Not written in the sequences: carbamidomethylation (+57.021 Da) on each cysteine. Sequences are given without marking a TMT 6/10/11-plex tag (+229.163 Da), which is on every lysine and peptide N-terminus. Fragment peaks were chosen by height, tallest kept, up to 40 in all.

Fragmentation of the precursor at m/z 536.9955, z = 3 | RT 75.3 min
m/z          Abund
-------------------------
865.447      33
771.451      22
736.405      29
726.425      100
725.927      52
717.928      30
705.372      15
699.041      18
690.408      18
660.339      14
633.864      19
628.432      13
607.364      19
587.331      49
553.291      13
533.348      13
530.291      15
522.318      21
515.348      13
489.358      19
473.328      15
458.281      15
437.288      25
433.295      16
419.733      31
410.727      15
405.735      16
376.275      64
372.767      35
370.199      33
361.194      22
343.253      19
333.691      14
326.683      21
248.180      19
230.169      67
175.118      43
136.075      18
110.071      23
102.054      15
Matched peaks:
230.169  intact tag
175.118  y1+
372.767  y4++
865.447  b5+
717.928  b8++
736.405  b4+
437.288  y5++
343.253  b1+
607.364  b3+
633.864  y8++
136.075  immonium Y
102.054  immonium E
628.432  y3-NH3+
515.348  y2-NH3+
Assignment: LTYEEVLKR
Conf.: 99%
Modifications: only the fixed ones | Elemental formula: C68[13C]8H127N15[15N]2O20 | Precursor mass error: -0.4 ppm | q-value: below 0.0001 | From protein: Inter-alpha-trypsin inhibitor heavy chain H1 (ITIH1, A0ABI8AD18) | Protein positions: 161-169 | Taxon: Felis catus | Measured neutral mass: 1607.965 Da | Residues whose order the peaks leave open: T2-Y3, V6-K8

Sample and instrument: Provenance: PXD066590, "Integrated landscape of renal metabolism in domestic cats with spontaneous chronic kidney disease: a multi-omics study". The biological source of the sample is Felis catus. Sample details: material: kidney cortex. Proteins were proteolysed with trypsin. Instrument of acquisition: Orbitrap Fusion Lumos.